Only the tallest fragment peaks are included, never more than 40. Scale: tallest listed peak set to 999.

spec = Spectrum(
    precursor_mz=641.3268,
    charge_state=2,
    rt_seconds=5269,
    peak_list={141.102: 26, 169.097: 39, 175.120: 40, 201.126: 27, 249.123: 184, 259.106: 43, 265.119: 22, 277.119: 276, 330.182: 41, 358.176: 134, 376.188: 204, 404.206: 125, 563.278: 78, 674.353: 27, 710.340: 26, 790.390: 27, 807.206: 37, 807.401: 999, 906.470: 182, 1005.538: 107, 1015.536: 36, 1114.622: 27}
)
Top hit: EFVVPFTTGER, probability 0.99
Modified residues: none; Formula: C59H88N14O18; Matched intensity: 88%; Observed mass: 1280.639 Da
Marked peaks: 807.401 -> y_7; 277.119 -> b_2; 376.188 -> b_3; 249.123 -> a_2; 906.470 -> y_8; 358.176 -> b_3-H2O; 404.206 -> y_7^2; 1005.538 -> y_9; 563.278 -> y_5; 259.106 -> b_2-H2O; 175.120 -> y_1

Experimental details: The study covers Ramazzottius varieornatus and Hypsibius exemplaris. The sample: material: storage cells; treatment: starved 48 h. Digestion was done with trypsin. Instrument = Orbitrap Exploris 480; fragmentation = HCD.